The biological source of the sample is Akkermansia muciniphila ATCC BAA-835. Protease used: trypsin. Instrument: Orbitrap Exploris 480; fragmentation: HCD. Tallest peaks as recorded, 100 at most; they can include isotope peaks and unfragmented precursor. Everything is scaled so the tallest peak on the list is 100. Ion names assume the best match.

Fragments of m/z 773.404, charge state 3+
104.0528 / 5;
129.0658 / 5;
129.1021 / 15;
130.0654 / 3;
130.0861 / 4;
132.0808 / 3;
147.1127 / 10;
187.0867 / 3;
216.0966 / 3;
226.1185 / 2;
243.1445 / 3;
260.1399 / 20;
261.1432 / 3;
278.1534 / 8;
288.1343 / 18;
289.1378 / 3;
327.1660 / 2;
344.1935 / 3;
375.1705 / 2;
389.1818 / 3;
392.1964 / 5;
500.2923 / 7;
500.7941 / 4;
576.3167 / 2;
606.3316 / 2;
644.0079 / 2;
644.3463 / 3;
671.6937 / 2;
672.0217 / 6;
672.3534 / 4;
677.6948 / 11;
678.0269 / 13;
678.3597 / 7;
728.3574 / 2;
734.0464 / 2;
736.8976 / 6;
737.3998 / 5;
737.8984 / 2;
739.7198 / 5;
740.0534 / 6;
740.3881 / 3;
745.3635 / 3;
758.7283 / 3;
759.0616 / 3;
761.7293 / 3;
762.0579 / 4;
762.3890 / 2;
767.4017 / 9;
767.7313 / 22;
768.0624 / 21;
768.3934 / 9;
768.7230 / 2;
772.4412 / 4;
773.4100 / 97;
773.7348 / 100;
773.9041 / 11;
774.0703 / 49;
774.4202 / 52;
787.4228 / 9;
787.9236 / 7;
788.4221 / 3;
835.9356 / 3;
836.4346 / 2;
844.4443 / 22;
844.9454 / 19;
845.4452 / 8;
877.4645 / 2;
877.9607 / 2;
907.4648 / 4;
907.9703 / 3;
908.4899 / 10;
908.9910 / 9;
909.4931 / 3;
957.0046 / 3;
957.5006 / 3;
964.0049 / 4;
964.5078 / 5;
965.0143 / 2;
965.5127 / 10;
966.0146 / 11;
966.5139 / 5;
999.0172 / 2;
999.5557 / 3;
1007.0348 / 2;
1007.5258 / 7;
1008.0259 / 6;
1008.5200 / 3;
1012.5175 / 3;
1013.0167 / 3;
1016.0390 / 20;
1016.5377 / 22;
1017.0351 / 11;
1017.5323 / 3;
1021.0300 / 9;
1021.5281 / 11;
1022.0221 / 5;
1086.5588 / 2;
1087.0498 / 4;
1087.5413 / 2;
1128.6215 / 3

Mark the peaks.
104.0528 is M immonium, 129.1021 is y1-H2O, 130.0861 is y1-NH3, 147.1127 is y1, 216.0966 is int(TN), 243.1445 is int(NK), 260.1399 is a2, 261.1432 is a2 13C, 278.1534 is y2, 288.1343 is b2, 289.1378 is b2 13C, 344.1935 is int(TNK), 375.1705 is y3-NH3, 389.1818 is b3, 392.1964 is y3, 500.2923 is y9^2, 500.7941 is y9^2 13C, 576.3167 is y5, 644.0079 is y18^3, 644.3463 is y18^3 13C, 677.6948 is y19^3, 678.0269 is y19^3 13C, 678.3597 is y19^3 13C2, 736.8976 is y14^2, 737.3998 is y14^2 13C, 737.8984 is y14^2 13C2, 739.7198 is y20^3, 740.0534 is y20^3 13C, 740.3881 is y20^3 13C2, 745.3635 is b6, 767.4017 is p-H2O^3, 767.7313 is p-NH3^3, 768.0624 is p-NH3^3 13C, 768.3934 is p-NH3^3 13C2, 768.7230 is p-NH3^3 13C3, 787.4228 is y15^2, 787.9236 is y15^2 13C, 788.4221 is y15^2 13C2, 835.9356 is y16-NH3^2, 836.4346 is y16-NH3^2 13C, 844.4443 is y16^2, 844.9454 is y16^2 13C, 845.4452 is y16^2 13C2, 907.4648 is b17^2, 907.9703 is b17^2 13C, 908.4899 is y17^2, 908.9910 is y17^2 13C, 909.4931 is y17^2 13C2, 957.0046 is y18-NH3^2, 957.5006 is y18-NH3^2 13C, 964.0049 is b18^2, 964.5078 is b18^2 13C, 965.0143 is b18^2 13C2, 965.5127 is y18^2, 966.0146 is y18^2 13C, 966.5139 is y18^2 13C2, 1007.0348 is y19-H2O^2, 1007.5258 is y19-NH3^2, 1008.0259 is y19-NH3^2 13C, 1008.5200 is y19-NH3^2 13C2, 1012.5175 is b19-NH3^2, 1013.0167 is b19-NH3^2 13C, 1016.0390 is y19^2, 1016.5377 is y19^2 13C, 1017.0351 is y19^2 13C2, 1017.5323 is y19^2 13C3, 1021.0300 is b19^2, 1021.5281 is b19^2 13C, 1022.0221 is b19^2 13C2, 1128.6215 is y10

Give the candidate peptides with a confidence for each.
TWTNKNTGSTVEARPVALNMK
Probability: 0.99
Close rivals: -